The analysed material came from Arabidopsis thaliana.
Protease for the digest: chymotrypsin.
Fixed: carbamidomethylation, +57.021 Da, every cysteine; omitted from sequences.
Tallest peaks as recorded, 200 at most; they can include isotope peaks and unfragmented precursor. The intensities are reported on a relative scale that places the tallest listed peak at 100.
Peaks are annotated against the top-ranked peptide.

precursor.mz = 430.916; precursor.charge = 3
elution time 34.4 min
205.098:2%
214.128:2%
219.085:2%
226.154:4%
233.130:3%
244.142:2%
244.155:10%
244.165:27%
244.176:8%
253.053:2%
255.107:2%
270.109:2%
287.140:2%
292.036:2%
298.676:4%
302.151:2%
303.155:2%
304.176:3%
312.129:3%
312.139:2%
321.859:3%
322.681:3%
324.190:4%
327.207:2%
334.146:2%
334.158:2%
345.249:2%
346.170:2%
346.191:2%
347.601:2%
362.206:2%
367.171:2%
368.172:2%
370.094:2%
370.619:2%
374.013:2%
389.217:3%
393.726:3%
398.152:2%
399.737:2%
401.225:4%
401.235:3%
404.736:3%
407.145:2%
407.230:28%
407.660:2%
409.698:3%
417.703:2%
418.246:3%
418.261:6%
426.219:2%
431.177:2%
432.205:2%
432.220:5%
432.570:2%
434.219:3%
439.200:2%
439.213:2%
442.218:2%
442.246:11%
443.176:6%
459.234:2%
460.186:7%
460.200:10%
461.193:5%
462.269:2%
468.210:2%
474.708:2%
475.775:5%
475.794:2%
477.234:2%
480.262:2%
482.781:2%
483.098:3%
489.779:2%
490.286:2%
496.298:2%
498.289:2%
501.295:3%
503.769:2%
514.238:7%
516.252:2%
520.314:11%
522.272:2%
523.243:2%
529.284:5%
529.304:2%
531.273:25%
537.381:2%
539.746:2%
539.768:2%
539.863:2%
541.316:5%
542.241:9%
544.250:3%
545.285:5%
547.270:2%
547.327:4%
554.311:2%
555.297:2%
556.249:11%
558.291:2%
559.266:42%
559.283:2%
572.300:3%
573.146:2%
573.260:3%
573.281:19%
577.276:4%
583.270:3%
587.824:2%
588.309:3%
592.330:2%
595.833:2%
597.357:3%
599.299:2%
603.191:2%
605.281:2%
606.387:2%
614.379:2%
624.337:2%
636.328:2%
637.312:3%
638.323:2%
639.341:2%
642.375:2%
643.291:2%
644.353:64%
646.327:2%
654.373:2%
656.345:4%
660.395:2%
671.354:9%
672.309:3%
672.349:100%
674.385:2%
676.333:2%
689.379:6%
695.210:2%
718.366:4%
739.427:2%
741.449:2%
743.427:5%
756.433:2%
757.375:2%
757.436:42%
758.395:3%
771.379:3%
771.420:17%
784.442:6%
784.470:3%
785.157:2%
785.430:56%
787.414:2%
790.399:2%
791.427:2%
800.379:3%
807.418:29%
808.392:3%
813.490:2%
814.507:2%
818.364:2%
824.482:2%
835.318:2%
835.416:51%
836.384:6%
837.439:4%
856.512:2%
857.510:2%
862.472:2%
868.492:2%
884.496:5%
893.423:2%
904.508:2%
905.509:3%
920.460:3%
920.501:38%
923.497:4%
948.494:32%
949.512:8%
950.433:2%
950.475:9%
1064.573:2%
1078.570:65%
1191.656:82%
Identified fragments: b6 672.349 | y10 1191.656 | y9 1078.570 | a6 644.353 | y3 407.230 | y2 244.165 | y9-NH3^2 531.273 | b7 771.420 | y4 520.314 | internal-GRDM 460.200 | a7 743.427 | b5 541.316 | b8 884.496 | y2-H2O 226.154 | y3-H2O 389.217 | a8 856.512 | a8 iso1 857.510 | y10-NH3^2 587.824
Proposed sequence: VIGRDMVIYPK (almost certain, 99%)
Modified residues: none
Matched intensity: 37%
Backbone bonds with an ion: 7 of 10
Observed mass: 1289.726 Da
Termini: one end was not made by the enzyme
Residues whose order the peaks leave open: G3-D5, P10-K11